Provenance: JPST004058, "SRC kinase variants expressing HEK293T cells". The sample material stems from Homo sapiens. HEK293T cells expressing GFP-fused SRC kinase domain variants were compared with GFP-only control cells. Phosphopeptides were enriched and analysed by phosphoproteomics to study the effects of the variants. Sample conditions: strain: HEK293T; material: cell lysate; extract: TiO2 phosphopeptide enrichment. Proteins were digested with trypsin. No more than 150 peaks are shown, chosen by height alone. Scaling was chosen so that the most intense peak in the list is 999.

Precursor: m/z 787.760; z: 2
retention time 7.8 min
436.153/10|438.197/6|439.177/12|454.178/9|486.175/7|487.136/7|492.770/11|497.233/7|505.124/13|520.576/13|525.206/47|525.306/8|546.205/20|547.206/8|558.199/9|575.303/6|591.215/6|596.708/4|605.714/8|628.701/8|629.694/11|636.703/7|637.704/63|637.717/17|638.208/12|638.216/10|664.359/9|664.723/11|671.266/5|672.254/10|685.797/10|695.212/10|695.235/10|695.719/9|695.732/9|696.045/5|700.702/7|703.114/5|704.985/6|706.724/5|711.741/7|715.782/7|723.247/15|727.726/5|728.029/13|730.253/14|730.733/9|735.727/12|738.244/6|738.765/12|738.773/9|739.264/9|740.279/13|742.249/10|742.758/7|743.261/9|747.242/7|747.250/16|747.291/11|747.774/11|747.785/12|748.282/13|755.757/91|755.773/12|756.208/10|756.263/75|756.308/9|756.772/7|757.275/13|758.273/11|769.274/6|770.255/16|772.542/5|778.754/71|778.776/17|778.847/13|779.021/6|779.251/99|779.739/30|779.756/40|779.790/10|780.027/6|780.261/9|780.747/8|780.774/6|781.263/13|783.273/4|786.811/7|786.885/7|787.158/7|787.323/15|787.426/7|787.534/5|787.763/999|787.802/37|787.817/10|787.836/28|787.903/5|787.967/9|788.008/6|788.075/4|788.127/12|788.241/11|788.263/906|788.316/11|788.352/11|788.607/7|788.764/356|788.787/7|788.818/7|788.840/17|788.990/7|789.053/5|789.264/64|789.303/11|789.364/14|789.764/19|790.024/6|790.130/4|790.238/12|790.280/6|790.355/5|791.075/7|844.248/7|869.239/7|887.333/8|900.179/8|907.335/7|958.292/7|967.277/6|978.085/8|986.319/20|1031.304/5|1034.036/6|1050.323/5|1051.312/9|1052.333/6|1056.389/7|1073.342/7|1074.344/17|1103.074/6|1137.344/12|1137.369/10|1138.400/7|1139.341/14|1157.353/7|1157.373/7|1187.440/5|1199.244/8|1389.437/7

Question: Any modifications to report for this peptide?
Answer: Yes, specifically oxidation on M6, phosphorylation on Y8 and phosphorylation on Y10.

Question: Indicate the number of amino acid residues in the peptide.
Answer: The peptide is 11 residues long.

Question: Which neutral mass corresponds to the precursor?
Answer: In daltons, 1573.505, from (m/z − 1.00728) × 2.

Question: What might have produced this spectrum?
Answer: NADHSM(+15.99)NY(+79.97)QY(+79.97)R [confident]

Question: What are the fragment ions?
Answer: 486.175 = internal HSM(+15.99)N | 525.206 = b(5) | 546.205 = y(3) | 547.206 = y(3) M+1 | 628.701 = y(8)-H2O²⁺ | 637.704 = y(8)²⁺ | 638.208 = y(8)²⁺ M+1 | 672.254 = b(6) | 695.212 = y(9)²⁺ | 695.719 = y(9)²⁺ M+1 | 700.702 = b(10)²⁺ | 730.733 = y(10)²⁺ | 738.773 = precursor-H3PO4²⁺ | 755.757 = precursor-CH4SO²⁺ | 756.263 = precursor-CH4SO²⁺ M+1 | 778.754 = precursor-H2O²⁺ | 779.251 = precursor-NH3²⁺ | 779.756 = precursor-NH3²⁺ M+1 | 780.261 = precursor-NH3²⁺ M+2 | 787.763 = precursor²⁺ | 986.319 = y(6)-CH4SO | 1050.323 = y(6) | 1073.342 = y(7)-CH4SO | 1137.344 = y(7) | 1139.341 = b(9)-H2O | 1157.373 = b(9) | 1389.437 = y(9)